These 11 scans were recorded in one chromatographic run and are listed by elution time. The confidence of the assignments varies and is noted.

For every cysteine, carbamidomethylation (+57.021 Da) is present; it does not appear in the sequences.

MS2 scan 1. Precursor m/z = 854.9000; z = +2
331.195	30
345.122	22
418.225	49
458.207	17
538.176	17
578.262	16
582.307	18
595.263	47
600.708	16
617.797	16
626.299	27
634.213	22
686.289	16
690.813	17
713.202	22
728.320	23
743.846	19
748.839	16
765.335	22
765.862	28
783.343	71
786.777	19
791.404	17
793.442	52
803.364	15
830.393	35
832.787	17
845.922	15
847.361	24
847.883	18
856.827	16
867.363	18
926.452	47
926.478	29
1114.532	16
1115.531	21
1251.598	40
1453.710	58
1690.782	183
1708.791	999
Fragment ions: 331.195: y3 +PSK, 418.225: y4 +S, 926.452: y9, 1114.532: y11 +TS, 1251.598: y12 +H, 626.299: y12^2+, 345.122: b3 +CPS, 458.207: b4 +L, 595.263: b5 +H, 783.343: b7 +TS, 765.335: b7-H2O, 1708.791: parent, 1115.531: y11 13C
Candidates:
* CPSLHTSPPAQDSPSK, probable
Theoretical neutral mass: 1707.7886 Da
Precursor mass error: -1.9 ppm
Precursor neutral mass: 1707.785 Da
Residues whose order the peaks leave open: C1-S3, T6-S7, P8-D12, P14-K16

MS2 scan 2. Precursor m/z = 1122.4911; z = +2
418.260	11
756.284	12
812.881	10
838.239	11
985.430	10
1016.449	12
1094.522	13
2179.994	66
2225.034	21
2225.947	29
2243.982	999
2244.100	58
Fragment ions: 418.260: y4, 756.284: b13^2+, 2243.982: parent
Candidates:
* VDHCNTM[Oxidation]SYQSGDTTILASK, possible
Precursor neutral mass: 2242.968 Da

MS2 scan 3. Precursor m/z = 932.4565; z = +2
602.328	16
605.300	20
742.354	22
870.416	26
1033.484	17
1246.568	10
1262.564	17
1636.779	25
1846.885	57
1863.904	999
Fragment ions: 605.300: y5, 742.354: y6 +H, 870.416: y7 +Q, 1033.484: y8 +Y, 1636.779: y13, 602.328: b6, 1863.904: parent
Candidates:
* GAVQFVTQYQHSNTQR, probable
Theoretical neutral mass: 1862.9024 Da
Precursor mass error: -2.1 ppm
Precursor neutral mass: 1862.898 Da
Residues whose order the peaks leave open: G1-V3, Q4-V6, T7-Q8, S12-R16

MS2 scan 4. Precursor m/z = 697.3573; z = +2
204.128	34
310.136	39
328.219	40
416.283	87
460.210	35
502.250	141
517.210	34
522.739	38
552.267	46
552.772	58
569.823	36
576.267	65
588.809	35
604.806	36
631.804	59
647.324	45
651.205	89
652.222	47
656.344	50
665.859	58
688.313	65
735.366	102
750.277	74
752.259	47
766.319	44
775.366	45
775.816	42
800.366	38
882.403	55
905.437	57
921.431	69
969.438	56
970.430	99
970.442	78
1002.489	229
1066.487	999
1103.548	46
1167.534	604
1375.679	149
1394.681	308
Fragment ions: 416.283: y4, 735.366: y7 +M[Oxidation]GD, 882.403: y8 +M[Oxidation], 969.438: y9 +S, 1066.487: y10 +P, 1167.534: y11 +T, 328.219: b3 +ILT, 905.437: y9-CH4SO, 1002.489: y10-CH4SO, 631.804: y12-H2O^2+, 651.205: PSM[Oxidation]M[Oxidation]GD internal
Candidates:
* ILTPSM[Oxidation]M[Oxidation]GDVLGK, confident
Theoretical neutral mass: 1392.6993 Da
Precursor mass error: +0.6 ppm
Precursor neutral mass: 1392.700 Da
Residues whose order the peaks leave open: M7-D9, V10-K13

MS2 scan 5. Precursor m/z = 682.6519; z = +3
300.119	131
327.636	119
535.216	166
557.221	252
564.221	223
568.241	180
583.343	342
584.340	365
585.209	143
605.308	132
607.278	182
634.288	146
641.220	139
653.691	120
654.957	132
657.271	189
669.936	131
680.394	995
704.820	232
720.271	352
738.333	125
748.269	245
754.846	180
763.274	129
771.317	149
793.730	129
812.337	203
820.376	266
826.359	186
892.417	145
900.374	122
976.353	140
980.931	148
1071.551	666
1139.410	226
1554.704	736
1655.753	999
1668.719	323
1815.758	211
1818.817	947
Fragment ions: 583.343: y5, 680.394: y6 +P, 1071.551: y9 +PMY, 1554.704: y13, 1655.753: y14 +T, 1818.817: y15 +Y
Candidates:
* AGVYTCEGHPMYPPPIEK, probable
Theoretical neutral mass: 2044.9387 Da
Precursor mass error: -2.3 ppm
Precursor neutral mass: 2044.934 Da
Residues whose order the peaks leave open: A1-V3, C6-H9, P10-Y12, P14-K18

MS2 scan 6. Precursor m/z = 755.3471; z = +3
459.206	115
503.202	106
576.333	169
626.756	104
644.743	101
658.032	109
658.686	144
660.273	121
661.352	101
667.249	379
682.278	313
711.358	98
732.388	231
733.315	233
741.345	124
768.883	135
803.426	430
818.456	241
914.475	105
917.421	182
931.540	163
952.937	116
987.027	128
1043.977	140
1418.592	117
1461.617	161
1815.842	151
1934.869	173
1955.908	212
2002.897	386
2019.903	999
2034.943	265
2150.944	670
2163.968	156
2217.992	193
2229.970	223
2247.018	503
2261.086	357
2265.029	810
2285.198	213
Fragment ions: 576.333: y6, 818.456: y8 +EI, 931.540: y9 +I, 917.421: y16^2+, 952.937: y17^2+ +A, 2019.903: y18 +D, 2150.944: y19 +M, 667.249: b11^2+, 1815.842: y16-H2O, 1955.908: y18-CH4SO
Candidates:
* IMDAQM[Oxidation]SHNCEIEIAGLTSK, probable
Theoretical neutral mass: 2263.0283 Da
Precursor mass error: -3.9 ppm
Precursor neutral mass: 2263.019 Da
Residues whose order the peaks leave open: Q5-E11, E13-I14, A15-K20

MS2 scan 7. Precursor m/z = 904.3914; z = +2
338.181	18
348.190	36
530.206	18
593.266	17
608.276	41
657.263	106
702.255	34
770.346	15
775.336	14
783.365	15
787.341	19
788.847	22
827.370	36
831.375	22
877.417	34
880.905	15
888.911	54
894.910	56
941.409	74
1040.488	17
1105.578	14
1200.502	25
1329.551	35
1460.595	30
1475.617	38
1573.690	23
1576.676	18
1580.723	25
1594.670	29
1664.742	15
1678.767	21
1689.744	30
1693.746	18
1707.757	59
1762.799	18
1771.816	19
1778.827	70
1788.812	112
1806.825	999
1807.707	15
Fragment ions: 338.181: y2 +YR, 657.263: y5 +GM[Oxidation]D, 770.346: y6 +I, 827.370: y7 +G, 941.409: y8 +N, 1040.488: y9 +V, 1200.502: y10 +C, 1329.551: y11 +E, 1460.595: y12 +M, 1573.690: y13 +L, 787.341: y13^2+, 348.190: b3 +AYL, 608.276: b5 +ME, 593.266: y5-CH4SO, 877.417: y8-CH4SO
Candidates:
* AYLMECVNGIGM[Oxidation]DYR, confident
Theoretical neutral mass: 1806.7739 Da
Precursor mass error: -3.1 ppm
Precursor neutral mass: 1806.768 Da
Residues whose order the peaks leave open: A1-Y2, G11-D13, Y14-R15

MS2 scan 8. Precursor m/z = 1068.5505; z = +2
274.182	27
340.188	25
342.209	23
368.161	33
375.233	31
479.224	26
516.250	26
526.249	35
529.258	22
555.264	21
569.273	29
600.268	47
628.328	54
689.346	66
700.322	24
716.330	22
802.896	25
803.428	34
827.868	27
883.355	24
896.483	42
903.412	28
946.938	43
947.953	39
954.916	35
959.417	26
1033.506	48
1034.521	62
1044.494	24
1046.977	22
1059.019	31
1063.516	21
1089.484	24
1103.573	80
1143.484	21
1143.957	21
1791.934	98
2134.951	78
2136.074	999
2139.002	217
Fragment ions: 1103.573: y10, 1791.934: y16, 529.258: b6, 628.328: b7 +V, 1033.506: b10 +YEI, 2136.074: parent
Candidates:
* LSGSPSVYEIPMETIQTVGK, possible
Precursor neutral mass: 2135.086 Da

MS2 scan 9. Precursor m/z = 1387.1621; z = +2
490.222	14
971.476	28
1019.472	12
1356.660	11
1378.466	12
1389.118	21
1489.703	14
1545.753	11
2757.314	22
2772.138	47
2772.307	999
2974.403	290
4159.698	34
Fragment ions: 1019.472: y9, 1545.753: y15, 971.476: b8
Candidates:
* FLYMAVM[Oxidation]VQEPTGGITQEAEMANVK, unlikely
* FLYM[Oxidation]AVMVQEPTGGITQEAEMANVK, unlikely
The site of the modification is ambiguous.
Precursor neutral mass: 2772.310 Da

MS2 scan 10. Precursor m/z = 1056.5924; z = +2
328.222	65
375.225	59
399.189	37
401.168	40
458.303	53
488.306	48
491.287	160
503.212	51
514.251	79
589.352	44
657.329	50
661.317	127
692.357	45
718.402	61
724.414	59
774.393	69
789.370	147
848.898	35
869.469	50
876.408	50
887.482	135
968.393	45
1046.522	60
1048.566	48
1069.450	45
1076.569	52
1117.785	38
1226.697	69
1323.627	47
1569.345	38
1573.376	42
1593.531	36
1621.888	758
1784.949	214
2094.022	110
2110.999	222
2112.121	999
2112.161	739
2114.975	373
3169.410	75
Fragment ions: 458.303: y4, 1621.888: y16, 1784.949: y17 +Y, 328.222: b3 +TLL, 491.287: b4 +Y, 774.393: b7 +PGE, 887.482: b8 +L, 869.469: b8-H2O, 2112.161: parent
Candidates:
* TLLYPGELPAGNSDLLGLLR, probable
Theoretical neutral mass: 2111.1627 Da
Precursor mass error: +3.6 ppm
Precursor neutral mass: 2111.170 Da
Residues whose order the peaks leave open: T1-L3, P5-E7, P9-L16, G17-R20

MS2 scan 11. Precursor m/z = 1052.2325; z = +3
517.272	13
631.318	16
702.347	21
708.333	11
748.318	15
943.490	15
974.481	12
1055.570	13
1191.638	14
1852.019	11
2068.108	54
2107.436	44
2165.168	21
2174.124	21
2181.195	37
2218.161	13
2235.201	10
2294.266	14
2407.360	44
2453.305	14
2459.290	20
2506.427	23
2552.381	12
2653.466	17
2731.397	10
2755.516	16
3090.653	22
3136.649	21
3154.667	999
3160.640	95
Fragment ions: 2181.195: y19, 2294.266: y20 +I, 2407.360: y21 +L, 2506.427: y22 +V, 2653.466: y23 +M[Oxidation], 748.318: b7, 974.481: b9 +LI, 1852.019: b17, 2068.108: b19 +SE, 3154.667: parent
Candidates:
* GDDITM[Oxidation]VLILPLKDTPLSEVEENLDLKK, probable
Theoretical neutral mass: 3153.6730 Da
Precursor mass error: +0.8 ppm
Precursor neutral mass: 3153.676 Da
Residues whose order the peaks leave open: G1-T5, L10-L17, S18-E19, V20-K28

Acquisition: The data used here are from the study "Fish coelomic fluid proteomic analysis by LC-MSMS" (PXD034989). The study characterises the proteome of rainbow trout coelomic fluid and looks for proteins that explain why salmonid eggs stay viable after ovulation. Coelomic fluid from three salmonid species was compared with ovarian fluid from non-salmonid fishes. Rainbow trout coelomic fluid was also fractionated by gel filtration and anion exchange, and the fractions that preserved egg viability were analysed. The digest was prepared with trypsin. Instrument used: timsTOF Pro.